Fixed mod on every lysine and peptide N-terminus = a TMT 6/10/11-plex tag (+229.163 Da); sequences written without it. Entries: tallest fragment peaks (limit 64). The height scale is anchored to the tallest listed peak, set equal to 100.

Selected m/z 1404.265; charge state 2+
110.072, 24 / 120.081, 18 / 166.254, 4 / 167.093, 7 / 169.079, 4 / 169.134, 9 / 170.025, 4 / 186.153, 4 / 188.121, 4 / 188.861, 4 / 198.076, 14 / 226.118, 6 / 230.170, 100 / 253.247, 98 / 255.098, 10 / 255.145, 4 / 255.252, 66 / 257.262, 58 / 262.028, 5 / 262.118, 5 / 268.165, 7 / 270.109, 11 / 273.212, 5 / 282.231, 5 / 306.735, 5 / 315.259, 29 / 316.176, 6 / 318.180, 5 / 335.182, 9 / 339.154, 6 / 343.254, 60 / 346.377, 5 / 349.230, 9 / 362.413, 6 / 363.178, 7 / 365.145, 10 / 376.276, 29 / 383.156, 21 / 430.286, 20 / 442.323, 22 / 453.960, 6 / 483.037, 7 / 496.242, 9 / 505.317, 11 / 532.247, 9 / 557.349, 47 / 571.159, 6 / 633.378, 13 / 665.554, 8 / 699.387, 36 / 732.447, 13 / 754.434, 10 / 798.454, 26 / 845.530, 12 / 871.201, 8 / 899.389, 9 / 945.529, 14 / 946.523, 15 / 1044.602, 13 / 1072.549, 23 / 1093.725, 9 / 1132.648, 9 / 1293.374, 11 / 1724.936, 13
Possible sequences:
  LVDTNGAGDAFVGGFLAQLVQEK (highly likely, 90%)
Theoretical neutral mass: 2806.5271 Da
Matched intensity: 37%
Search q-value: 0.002
From protein: Adenosine kinase (KIW84_061963, A0A9D5A7P3)
Species: Pisum sativum
Observed mass: 2806.515 Da
Peaks accounted for: [(120.081, "Imm-F"), (230.170, "intact tag"), (262.118, "int. GGF"), (315.259, "a1"), (318.180, "int. AFV"), (343.254, "b1"), (376.276, "y1"), (442.323, "b2"), (505.317, "y2"), (557.349, "b3"), (633.378, "y3"), (732.447, "y4"), (754.434, "b5-18"), (845.530, "y5"), (1072.549, "b9")]

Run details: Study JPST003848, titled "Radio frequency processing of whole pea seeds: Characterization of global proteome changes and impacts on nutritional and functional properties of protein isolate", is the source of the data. Species sampled: Lathyrus oleraceus subsp. oleraceus. Experimental condition: material: seed protein isolate. Proteins were proteolysed with trypsin. Note that the instrument was Q Exactive.